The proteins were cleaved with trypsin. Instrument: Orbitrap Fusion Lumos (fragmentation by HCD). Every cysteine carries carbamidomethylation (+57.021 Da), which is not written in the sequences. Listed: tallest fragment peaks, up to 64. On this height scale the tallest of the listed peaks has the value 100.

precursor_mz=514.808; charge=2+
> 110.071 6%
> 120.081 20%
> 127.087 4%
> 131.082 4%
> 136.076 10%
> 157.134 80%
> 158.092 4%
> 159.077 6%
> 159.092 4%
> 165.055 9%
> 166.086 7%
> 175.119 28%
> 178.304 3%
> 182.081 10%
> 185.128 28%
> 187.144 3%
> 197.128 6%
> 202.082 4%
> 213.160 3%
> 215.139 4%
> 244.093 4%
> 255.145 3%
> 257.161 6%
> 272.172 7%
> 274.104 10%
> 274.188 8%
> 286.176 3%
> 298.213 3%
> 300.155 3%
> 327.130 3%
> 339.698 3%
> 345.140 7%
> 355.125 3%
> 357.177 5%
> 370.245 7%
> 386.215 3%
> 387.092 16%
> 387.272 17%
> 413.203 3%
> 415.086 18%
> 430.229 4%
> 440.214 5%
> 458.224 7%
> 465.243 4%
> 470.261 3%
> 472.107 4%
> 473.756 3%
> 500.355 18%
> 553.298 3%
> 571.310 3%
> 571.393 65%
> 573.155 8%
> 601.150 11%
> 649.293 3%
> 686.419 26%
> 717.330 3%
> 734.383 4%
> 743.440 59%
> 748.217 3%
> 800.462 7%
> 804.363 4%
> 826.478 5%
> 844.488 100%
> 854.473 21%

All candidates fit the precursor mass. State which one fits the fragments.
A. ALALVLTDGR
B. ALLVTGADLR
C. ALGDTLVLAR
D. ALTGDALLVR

D
The counts of b and y ions that match are 3 for A, 4 for B, 7 for C and 11 for D.

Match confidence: almost certain, 99%
Fragment ions: y8 = 844.488 | a2 = 157.134 | y5 = 571.393 | y7 = 743.440 | y1 = 175.119 | b2 = 185.128 | y6 = 686.419 | y4 = 500.355 | y3 = 387.272 | internal TGD = 274.104 | y2 = 274.188 | internal TGDA = 345.140 | b5 = 458.224 | y3-NH3 = 370.245 | internal TG = 159.077 | y2-NH3 = 257.161 | internal LT-H2O = 197.128 | b5-H2O = 440.214 | y8-H2O = 826.478 | internal GDAL = 357.177 | internal GDA = 244.093 | internal LT = 215.139 | a5 = 430.229 | internal TG-CO = 131.082 | y1-NH3 = 158.092 | internal ALL = 298.213 | internal LT-CO = 187.144 | internal LV = 213.160 | b3 = 286.176 | internal DAL = 300.155